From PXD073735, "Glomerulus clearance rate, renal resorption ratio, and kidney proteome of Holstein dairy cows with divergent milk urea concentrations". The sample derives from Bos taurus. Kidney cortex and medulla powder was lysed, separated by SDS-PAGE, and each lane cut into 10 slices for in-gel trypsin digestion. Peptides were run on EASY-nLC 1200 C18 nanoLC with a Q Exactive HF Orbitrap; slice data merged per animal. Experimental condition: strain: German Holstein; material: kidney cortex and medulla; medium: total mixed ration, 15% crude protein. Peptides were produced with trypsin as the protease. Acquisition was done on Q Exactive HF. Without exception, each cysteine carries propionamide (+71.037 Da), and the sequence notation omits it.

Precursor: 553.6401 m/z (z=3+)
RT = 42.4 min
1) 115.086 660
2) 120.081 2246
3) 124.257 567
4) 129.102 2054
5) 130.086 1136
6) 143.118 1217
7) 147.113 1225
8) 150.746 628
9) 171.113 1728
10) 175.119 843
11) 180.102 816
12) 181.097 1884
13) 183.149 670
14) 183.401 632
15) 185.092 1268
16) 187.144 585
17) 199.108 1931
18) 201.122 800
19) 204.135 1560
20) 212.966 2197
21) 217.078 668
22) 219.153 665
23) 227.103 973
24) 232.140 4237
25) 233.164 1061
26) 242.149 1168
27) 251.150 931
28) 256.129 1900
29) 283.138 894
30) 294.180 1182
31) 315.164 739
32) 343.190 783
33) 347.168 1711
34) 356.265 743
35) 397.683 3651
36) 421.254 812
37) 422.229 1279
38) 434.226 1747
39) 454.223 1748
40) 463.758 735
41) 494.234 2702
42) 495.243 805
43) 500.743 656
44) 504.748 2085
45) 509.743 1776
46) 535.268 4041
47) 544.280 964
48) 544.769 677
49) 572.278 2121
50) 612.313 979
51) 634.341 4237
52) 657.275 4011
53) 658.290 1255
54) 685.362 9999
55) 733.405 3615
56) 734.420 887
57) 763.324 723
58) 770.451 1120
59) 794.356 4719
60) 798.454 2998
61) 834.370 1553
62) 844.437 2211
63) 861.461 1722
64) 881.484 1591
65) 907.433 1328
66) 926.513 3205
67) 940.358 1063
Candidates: {"RPSSGSLIQVVTTEGK": 0.99}
Theoretical neutral mass: 1657.8999 Da
Error: -0.9 ppm
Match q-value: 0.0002
From protein: Dihydropteridine reductase (QDPR, Q3T0Z7)
Protein positions: 219-234
Termini: one end was not made by the enzyme
Assigned peaks: {"129.102": "y1-H2O", "130.086": "y1-NH3", "147.113": "y1", "204.135": "y2", "315.164": "y3-H2O", "343.190": "b7^2+", "422.229": "y8-H2O^2+", "434.226": "y4", "463.758": "b9^2+", "535.268": "y5", "572.278": "b6", "634.341": "y6", "685.362": "b7", "733.405": "y7", "770.451": "a8", "798.454": "b8", "844.437": "y8-NH3", "861.461": "y8", "926.513": "b9"}